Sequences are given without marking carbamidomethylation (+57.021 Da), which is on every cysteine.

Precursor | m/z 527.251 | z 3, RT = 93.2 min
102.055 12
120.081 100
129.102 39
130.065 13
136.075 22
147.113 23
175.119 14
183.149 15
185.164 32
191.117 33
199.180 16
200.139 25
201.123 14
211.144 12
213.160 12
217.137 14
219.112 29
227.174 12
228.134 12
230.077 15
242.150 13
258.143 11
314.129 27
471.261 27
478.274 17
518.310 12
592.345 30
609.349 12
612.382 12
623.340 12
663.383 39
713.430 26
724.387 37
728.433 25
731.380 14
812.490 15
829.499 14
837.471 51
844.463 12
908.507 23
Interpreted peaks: Imm-F 120.08 | y_1-H2O 129.10 | y_1 147.11 | int(VAG) 228.13 | b_2 230.08 | y_2-NH3 258.14 | y_5 592.35 | y_6 663.38
Ranked matches:
1. DNADTWDVAGFIQK [90%]
Backbone bonds with an ion: 4 of 13
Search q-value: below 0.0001
Measured neutral mass: 1578.731 Da

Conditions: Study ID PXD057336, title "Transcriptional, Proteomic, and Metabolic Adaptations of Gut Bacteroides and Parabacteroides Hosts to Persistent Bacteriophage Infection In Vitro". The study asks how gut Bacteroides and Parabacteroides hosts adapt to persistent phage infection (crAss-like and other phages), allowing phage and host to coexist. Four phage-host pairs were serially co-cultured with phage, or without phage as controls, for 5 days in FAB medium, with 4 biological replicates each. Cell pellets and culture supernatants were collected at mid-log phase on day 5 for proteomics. Peptides were generated by digestion with trypsin. Setup: Orbitrap Exploris 480, HCD.